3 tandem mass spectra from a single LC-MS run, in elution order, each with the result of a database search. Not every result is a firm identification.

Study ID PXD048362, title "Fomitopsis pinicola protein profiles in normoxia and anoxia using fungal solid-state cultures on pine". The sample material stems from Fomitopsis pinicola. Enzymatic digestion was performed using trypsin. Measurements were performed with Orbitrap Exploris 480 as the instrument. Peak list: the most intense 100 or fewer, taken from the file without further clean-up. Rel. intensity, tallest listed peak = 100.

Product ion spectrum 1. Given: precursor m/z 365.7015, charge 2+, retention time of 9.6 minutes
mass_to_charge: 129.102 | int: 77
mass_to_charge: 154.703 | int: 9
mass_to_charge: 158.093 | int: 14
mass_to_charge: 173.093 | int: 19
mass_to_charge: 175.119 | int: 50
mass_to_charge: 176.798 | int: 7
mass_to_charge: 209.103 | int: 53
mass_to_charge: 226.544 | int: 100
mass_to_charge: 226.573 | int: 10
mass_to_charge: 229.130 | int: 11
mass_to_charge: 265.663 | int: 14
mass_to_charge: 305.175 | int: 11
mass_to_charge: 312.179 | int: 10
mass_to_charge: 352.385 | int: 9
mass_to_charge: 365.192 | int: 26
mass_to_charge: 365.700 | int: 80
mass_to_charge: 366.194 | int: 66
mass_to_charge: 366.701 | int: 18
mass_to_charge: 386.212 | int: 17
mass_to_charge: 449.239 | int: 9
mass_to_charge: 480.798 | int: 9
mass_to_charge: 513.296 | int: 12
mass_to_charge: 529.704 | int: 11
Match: KNGQGAR
Confidence: 0.25
Observed mass: 729.388 Da
Labelled peaks:
  175.12 y1
  158.09 y1-NH3
  229.13 y2-NH3
  365.70 p²⁺

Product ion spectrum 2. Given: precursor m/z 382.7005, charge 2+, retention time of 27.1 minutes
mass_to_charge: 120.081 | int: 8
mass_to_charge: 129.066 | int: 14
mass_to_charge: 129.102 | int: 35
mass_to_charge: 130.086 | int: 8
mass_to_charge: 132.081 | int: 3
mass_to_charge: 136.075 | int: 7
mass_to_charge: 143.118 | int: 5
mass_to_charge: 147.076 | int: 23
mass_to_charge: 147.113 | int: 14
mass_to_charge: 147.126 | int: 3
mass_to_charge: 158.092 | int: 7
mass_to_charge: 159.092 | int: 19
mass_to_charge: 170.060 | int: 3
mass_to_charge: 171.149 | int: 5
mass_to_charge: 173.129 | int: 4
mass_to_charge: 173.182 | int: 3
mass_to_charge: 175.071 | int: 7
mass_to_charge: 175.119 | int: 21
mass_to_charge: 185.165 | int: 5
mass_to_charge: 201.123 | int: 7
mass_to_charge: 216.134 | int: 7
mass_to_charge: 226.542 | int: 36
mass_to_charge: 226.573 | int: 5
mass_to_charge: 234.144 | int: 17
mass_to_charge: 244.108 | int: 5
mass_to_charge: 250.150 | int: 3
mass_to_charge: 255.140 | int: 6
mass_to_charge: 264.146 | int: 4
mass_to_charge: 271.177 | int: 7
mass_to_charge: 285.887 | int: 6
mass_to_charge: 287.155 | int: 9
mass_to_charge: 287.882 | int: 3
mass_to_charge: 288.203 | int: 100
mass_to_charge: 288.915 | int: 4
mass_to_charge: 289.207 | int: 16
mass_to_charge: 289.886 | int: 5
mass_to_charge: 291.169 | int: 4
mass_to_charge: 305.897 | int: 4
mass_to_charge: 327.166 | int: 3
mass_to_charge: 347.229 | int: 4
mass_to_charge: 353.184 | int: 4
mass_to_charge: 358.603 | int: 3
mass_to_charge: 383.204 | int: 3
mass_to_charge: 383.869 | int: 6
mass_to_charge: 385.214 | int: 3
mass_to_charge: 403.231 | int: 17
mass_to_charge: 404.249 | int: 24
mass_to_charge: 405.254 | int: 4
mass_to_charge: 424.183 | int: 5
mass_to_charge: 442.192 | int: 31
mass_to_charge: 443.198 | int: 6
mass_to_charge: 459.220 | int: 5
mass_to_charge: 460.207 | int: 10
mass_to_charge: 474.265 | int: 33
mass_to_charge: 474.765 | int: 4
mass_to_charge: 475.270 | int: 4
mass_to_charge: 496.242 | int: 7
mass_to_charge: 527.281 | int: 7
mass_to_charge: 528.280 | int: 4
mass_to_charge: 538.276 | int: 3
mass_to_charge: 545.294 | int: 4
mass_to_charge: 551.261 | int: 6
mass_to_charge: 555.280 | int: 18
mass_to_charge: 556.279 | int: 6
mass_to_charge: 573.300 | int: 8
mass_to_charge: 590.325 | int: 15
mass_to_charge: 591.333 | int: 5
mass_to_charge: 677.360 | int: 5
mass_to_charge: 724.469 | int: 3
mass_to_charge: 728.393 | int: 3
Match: SSWGLSK
Confidence: 0.95
Calculated mass: 763.3865 Da
Intensity explained: 29%
Observed mass: 763.386 Da
Residues the ladder does not order: none
Labelled peaks:
  147.11 y1
  234.14 y2
  347.23 y3
  404.25 y4
  590.33 y5
  677.36 y6
  175.07 b2
  129.10 y1-H2O
  130.09 y1-NH3
  216.13 y2-H2O
  573.30 y5-NH3
  287.16 y5-NH3²⁺
  147.08 a2
  159.09 immonium W
  405.25 y4 iso1
  591.33 y5 iso1

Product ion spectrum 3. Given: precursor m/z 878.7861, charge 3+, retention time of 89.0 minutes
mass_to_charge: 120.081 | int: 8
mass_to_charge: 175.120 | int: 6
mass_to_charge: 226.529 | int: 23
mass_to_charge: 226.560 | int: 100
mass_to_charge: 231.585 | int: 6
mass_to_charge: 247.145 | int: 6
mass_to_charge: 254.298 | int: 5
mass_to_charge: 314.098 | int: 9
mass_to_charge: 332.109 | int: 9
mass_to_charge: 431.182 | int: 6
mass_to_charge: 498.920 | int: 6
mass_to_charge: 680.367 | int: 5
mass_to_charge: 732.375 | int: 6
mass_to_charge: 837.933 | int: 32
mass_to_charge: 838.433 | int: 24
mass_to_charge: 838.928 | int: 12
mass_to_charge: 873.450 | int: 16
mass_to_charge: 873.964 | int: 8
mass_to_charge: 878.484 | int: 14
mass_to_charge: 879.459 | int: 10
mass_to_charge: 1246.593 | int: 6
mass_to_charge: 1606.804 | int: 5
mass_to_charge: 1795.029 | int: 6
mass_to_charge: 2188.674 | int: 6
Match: ESDVVFVLAPGGPSTYHVVSEGFLK
Confidence: 0.90
Calculated mass: 2633.3377 Da
Intensity explained: 38%
Protein: Glyoxylate reductase (FOMPIDRAFT_48306, S8DSH8)
Position in protein: 217-241
Observed mass: 2633.336 Da
Residues the ladder does not order: E1-D3, V5-L8, P10-G12, P13-V19, S20-K25
Labelled peaks:
  680.37 y6
  732.38 y13²⁺
  837.93 y16²⁺
  873.45 y17²⁺
  332.11 b3
  431.18 b4
  314.10 b3-H2O
  120.08 immonium F
  838.43 y16²⁺ iso1
  838.93 y16²⁺ iso2